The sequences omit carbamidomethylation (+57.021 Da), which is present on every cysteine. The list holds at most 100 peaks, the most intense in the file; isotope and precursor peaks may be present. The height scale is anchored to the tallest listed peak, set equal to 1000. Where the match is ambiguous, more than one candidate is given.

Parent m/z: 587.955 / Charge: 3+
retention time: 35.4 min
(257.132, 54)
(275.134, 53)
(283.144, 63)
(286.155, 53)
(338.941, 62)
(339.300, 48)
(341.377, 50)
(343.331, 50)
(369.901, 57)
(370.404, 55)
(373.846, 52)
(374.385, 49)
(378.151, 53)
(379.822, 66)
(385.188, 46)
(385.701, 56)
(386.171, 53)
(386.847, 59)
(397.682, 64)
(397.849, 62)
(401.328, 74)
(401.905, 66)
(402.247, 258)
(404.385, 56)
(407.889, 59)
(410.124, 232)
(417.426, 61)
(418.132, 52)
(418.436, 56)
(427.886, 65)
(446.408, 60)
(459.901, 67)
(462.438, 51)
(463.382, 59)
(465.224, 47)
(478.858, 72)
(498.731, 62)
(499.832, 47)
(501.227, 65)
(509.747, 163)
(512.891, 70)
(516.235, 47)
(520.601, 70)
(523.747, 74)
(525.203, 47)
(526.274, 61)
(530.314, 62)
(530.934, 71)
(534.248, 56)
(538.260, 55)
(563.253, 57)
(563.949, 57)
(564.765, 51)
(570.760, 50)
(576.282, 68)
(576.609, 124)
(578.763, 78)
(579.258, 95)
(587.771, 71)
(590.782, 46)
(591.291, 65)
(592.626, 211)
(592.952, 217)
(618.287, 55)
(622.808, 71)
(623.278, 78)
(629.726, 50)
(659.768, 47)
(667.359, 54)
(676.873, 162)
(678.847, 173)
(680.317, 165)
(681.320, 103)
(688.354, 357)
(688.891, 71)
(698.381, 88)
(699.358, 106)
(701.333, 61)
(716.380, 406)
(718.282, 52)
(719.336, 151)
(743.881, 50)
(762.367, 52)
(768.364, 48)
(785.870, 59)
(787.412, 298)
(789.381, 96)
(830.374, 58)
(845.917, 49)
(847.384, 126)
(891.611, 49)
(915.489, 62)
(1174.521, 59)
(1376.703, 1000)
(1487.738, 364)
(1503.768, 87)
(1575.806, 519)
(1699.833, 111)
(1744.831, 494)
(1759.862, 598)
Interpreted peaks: nothing assigned
Proposed peptide: no reliable match

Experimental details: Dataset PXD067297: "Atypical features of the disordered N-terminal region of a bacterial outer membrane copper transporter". The sample material stems from Caulobacter vibrioides NA1000. Sample details: strain: NA1000; medium: PYE. Proteolysis was carried out with trypsin. What were the spectra measured on? timsTOF Pro.